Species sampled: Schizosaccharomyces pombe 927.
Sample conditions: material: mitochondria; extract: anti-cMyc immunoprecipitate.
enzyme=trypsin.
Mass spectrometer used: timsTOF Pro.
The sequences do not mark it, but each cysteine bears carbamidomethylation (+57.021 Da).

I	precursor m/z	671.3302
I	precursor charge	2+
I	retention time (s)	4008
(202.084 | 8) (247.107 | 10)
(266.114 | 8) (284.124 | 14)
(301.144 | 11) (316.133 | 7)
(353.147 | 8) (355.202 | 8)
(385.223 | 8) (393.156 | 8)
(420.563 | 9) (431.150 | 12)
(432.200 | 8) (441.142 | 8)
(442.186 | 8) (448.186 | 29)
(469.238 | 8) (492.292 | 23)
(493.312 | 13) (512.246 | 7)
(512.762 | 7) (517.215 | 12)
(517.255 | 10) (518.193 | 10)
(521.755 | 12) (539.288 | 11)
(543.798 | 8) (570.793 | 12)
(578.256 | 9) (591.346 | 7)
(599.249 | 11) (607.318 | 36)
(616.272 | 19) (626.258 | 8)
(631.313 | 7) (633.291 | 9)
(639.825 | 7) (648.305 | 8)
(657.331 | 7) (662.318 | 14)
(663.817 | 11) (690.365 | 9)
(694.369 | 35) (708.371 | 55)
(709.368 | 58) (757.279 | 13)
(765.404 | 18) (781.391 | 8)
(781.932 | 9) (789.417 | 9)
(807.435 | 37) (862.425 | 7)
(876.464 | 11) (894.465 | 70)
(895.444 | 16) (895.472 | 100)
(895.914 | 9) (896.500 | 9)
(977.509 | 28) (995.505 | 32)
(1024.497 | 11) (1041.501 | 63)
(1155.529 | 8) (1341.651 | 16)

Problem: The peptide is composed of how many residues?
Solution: 12 residues long.

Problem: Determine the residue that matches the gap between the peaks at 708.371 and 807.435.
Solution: Subtraction gives 99.064, which matches the residue mass of valine (V) (99.068).

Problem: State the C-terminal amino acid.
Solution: Residue: arginine (R).

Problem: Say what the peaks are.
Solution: y4 (492.29), y5 (607.32), y6 (708.37), y7 (807.44), y8 (894.47), y9 (1041.50), y10 2+ (570.79), b2 (202.08), b4 (448.19), y7-H2O (789.42), y8-H2O (876.46), y9-CH4SO (977.51), y9-H2O 2+ (512.25), b3-NH3 (284.12), b5-NH3 (518.19), b6-H2O (616.27), precursor-H2O 2+ (662.32), precursor (1341.65)

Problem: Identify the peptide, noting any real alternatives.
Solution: SNVM[Oxidation]SVTDGLFR [very high]

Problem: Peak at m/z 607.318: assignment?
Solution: The peak at m/z 607.318 is assigned to y5, which represents the last 5 residues (DGLFR), charge 1+.

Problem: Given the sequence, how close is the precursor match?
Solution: With a calculated m/z of 671.3270, the error comes to +4.8 ppm.

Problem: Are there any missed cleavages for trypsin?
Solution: No site was missed.

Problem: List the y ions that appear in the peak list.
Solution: y4, y5, y6, y7, y8, y9 and y10.